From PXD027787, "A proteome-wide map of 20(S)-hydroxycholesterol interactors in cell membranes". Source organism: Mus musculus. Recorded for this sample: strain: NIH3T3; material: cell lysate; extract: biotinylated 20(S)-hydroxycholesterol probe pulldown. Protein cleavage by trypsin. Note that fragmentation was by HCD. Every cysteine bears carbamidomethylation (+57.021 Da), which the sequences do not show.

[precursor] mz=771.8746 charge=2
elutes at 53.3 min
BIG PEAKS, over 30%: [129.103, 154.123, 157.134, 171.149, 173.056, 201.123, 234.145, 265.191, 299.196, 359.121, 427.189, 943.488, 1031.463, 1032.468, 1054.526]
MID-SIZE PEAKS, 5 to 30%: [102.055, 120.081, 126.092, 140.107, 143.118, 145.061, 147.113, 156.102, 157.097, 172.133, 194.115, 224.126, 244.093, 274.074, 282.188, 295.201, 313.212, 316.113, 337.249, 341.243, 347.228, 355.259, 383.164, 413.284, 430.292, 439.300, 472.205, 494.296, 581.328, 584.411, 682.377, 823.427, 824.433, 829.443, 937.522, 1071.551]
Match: (+43.01)-EADIQNFTSFISK, probability 90%
Modifications: carbamylation on the N-terminus
Elemental formula: C68H103N17O24
Error: -1.0 ppm
Backbone bonds with an ion: 12 of 12
Organism: Mus musculus
Labelled peaks: {"imm. E": 102.06, "imm. F": 120.08, "y1-H2O": 129.10, "a1": 145.06, "y1": 147.11, "b1": 173.06, "y2": 234.15, "b2": 244.09, "y3": 347.23, "b3": 359.12, "b4": 472.21, "y4": 494.30, "y5": 581.33, "y6": 682.38, "y7": 829.44, "y8": 943.49, "y9-NH3": 1054.53, "y9": 1071.55}